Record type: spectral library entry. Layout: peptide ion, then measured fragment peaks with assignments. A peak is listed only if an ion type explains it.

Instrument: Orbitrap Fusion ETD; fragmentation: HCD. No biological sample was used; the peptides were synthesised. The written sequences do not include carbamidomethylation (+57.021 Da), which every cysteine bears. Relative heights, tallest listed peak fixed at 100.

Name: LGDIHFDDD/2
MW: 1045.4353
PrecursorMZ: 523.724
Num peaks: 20
110.071 24 imm(H)
120.081 30 imm(F)
134.045 18 y1
143.117 11 a2
171.113 23 b2
249.072 12 y2
251.150 14 IH internal
286.138 11 b3
423.197 25 GDIH internal
457.202 9 b8++
515.189 8 HFDD internal
536.280 13 b5
648.223 28 y5
743.300 13 y6-H2O
761.306 25 y6
798.369 10 b7
876.334 24 y7
913.399 12 b8
915.340 20 y8-H2O
933.354 100 y8
Certainty: very strong

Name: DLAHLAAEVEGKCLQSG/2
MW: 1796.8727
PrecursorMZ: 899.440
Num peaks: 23
110.071 66 imm(H)
201.124 26 a2
229.118 12 b2
242.150 17 LQ internal
251.150 11 HL internal
322.190 12 LAH internal
409.219 47 a4
437.214 100 b4
522.303 15 a5
550.295 82 b5
621.331 54 b6
622.342 13 b6 iso1
692.369 46 b7
749.362 29 y7
818.415 15 b15++
821.413 53 b8
890.931 15 parent-NH3++
920.480 15 b9
1049.521 36 b10
1106.534 35 b11
1177.552 11 y11
1178.560 15 y11 iso1
1248.597 15 y12
Certainty: very strong